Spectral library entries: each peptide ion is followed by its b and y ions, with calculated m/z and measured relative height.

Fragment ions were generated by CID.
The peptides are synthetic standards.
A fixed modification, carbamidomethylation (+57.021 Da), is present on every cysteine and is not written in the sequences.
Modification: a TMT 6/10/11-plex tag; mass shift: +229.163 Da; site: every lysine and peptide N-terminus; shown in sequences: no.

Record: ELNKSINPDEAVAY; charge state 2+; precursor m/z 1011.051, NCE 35
(359.213 2) b1
(472.297 2) b2
(586.340 1) b3
(629.382 12) b7++
(677.908 3) b8++
(735.422 64) b9++
(764.346 4) y7
(799.943 49) b10++
(835.462 100) b11++
(878.389 2) y8
(884.996 72) b12++
(920.514 82) b13++
(943.598 4) b4
(1030.630 2) b5
(1143.714 9) b6
(1257.757 19) b7
(1469.836 1) b9

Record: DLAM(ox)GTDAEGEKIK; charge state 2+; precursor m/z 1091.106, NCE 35
(345.197 12) b1
(376.276 12) y1
(529.318 12) b3
(616.884 25) y7++
(846.618 38) y3
(903.471 12) b13++
(919.011 50) y13++
(949.450 50) b7
(1032.682 50) y5
(1149.530 25) b9
(1232.761 100) y7
(1347.788 12) y8
(1505.858 12) y10

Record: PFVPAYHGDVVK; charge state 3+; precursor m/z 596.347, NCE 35
(327.223 2) b1
(345.223 4) y4++
(376.276 37) y1
(442.264 42) y6++
(474.291 15) b2
(475.344 72) y2
(521.290 32) b7++
(523.795 5) y7++
(549.800 26) b8++
(559.314 3) y8++
(573.360 28) b3
(574.413 60) y3
(607.314 70) b9++
(607.840 17) y9++
(656.848 52) b10++
(670.413 3) b4
(689.440 29) y4
(706.382 21) b11++
(730.909 2) y11++
(741.450 25) b5
(746.461 100) y5
(883.520 12) y6
(904.513 58) b6
(1214.673 2) y9

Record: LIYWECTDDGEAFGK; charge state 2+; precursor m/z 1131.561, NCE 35
(343.254 13) b1
(376.276 4) y1
(433.297 16) y2
(456.338 27) b2
(580.366 14) y3
(619.402 33) b3
(651.403 34) y4
(729.324 2) y11++
(780.445 4) y5
(805.481 20) b4
(837.467 100) y6
(903.896 2) y13++
(934.524 43) b5
(952.494 45) y7
(1067.521 10) y8
(1094.554 8) b6
(1168.568 12) y9
(1195.602 6) b7
(1310.629 43) b8
(1328.599 32) y10
(1425.656 64) b9
(1457.642 25) y11
(1482.677 5) b10
(1611.720 16) b11
(1643.721 25) y12
(1682.757 7) b12
(1806.784 25) y13
(1829.825 8) b13
(1886.847 3) b14
(1919.868 9) y14

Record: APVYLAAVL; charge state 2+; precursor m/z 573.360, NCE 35
(231.170 29) y2
(844.513 14) b6
(915.550 100) b7

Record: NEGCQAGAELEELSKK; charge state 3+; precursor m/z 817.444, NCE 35
(344.213 9) b1
(367.270 3) y2++
(376.276 21) y1
(410.786 9) y3++
(467.328 22) y4++
(473.256 26) b2
(530.277 8) b3
(531.850 24) y5++
(596.371 9) y6++
(652.913 24) y7++
(690.308 10) b4
(717.434 9) y8++
(733.534 12) y2
(752.953 8) y9++
(781.464 15) y10++
(820.566 7) y3
(881.012 6) y12++
(889.404 16) b6
(933.650 16) y4
(946.425 9) b7
(961.027 5) y13++
(989.538 41) y14++
(1017.462 12) b8
(1038.028 18) b15++
(1054.059 14) y15++
(1062.692 11) y5
(1146.505 100) b9
(1191.735 10) y6
(1259.589 6) b10
(1304.819 7) y7
(1388.631 7) b11
(1433.862 3) y8
(1504.899 1) y9
(1517.674 7) b12
(1561.920 2) y10
(1630.758 2) b13
(1632.957 2) y11
(1717.790 1) b14